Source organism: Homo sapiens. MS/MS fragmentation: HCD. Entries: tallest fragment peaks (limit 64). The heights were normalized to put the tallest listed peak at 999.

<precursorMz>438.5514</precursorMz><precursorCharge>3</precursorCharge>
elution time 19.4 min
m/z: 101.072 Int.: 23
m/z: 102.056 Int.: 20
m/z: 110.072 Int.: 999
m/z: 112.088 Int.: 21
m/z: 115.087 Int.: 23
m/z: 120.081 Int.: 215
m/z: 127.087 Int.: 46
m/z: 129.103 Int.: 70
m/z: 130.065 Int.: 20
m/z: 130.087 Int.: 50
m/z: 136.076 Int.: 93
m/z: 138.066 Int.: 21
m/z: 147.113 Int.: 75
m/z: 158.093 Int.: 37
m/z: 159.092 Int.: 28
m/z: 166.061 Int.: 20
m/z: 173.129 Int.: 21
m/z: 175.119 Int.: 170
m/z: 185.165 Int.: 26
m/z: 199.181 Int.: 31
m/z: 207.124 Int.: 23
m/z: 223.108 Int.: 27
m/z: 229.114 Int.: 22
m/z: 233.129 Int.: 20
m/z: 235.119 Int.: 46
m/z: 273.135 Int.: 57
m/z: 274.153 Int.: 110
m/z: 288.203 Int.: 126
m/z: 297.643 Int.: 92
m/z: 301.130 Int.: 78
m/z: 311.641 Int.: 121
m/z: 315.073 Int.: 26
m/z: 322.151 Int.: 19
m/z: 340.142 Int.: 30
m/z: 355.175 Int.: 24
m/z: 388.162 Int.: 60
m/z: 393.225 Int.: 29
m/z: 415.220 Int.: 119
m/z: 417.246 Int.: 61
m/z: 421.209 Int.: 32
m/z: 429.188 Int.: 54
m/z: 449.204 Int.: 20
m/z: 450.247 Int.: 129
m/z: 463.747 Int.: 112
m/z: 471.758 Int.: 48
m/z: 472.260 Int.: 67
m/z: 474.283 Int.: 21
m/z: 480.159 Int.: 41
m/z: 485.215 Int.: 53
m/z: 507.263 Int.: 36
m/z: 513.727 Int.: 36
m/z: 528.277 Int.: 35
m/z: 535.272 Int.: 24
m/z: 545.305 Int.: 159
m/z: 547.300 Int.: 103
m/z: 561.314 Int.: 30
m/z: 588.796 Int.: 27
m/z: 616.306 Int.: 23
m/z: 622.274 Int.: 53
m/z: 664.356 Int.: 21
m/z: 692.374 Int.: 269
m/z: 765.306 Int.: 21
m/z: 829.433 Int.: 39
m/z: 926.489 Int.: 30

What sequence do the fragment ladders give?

Precursor: m/z 438.5514; charge: 3+; neutral mass: 1312.632 Da.

The y-ion series, read from the C-terminus, with a start of 19.018 (water plus a proton):
y1 175.119: +156.101 = R
y2 288.203: +113.084 = L/I
y3 417.246: +129.043 = E
y4 545.305: +128.059 = Q
y5 692.374: +147.069 = F
y6 829.433: +137.059 = H
y7 926.489: +97.056 = P
Gap from the last y ion to MH+: 387.15 = a gap of unknown composition

b ladder (N-terminus first), start = proton (1.007):
b2 301.130: +300.123 = a mass that would fit H + Y, or N + W
b3 388.162: +87.032 = S
b4 485.215: +97.053 = P
b5 622.274: +137.059 = H

The steps fix [300.123 Da]SPHFQELR, where a mass stands for residues that they leave open. I and L are not distinguished.

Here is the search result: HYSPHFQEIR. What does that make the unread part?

- HY: calculated 300.122, observed 300.123
Whole peptide: calculated 1312.631 Da, measured 1312.632.

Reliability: confident, 99%
Peaks accounted for: y1 = 175.119, y2 = 288.203, y3 = 417.246, y4 = 545.305, y5 = 692.374, y6 = 829.433, y6(2+) = 415.220, y7 = 926.489, y7(2+) = 463.747, y8(2+) = 507.263, y9(2+) = 588.796, b2 = 301.130, b3 = 388.162, b4 = 485.215, b5 = 622.274, b5(2+) = 311.641, b7(2+) = 449.204, b8(2+) = 513.727, y1-NH3 = 158.093, y4-NH3 = 528.277, a2 = 273.135, int. PH-CO = 207.124, int. PH = 235.119, int. SPH = 322.151, imm. Q = 101.072, imm. E = 102.056, imm. H = 110.072, imm. R-NH3 = 112.088, imm. F = 120.081, imm. Y = 136.076